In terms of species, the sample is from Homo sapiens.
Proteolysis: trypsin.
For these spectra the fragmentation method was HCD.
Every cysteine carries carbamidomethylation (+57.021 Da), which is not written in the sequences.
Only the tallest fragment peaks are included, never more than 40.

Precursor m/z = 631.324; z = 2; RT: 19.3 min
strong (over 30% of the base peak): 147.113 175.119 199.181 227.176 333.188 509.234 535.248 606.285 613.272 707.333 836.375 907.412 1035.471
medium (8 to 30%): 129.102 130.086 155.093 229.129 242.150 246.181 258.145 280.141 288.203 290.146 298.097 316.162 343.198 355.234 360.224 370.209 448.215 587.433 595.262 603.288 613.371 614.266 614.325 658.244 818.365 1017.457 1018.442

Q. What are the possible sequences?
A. LLQAETASN[Deamidated]SAR
Chance of being right: 99%

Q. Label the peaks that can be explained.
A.
175.119 → y1
333.188 → y3
448.215 → y4
535.248 → y5
606.285 → y6
707.333 → y7
836.375 → y8
907.412 → y9
1035.471 → y10
227.176 → b2
355.234 → b3
229.129 → y2-NH3
316.162 → y3-NH3
818.365 → y8-H2O
1017.457 → y10-H2O
1018.442 → y10-NH3
509.234 → y10-H2O 2+
199.181 → a2
242.150 → int(LQ)

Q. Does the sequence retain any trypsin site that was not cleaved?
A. No, none.

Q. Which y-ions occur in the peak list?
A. y1, y3, y4, y5, y6, y7, y8, y9 and y10.

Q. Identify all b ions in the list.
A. b2 and b3.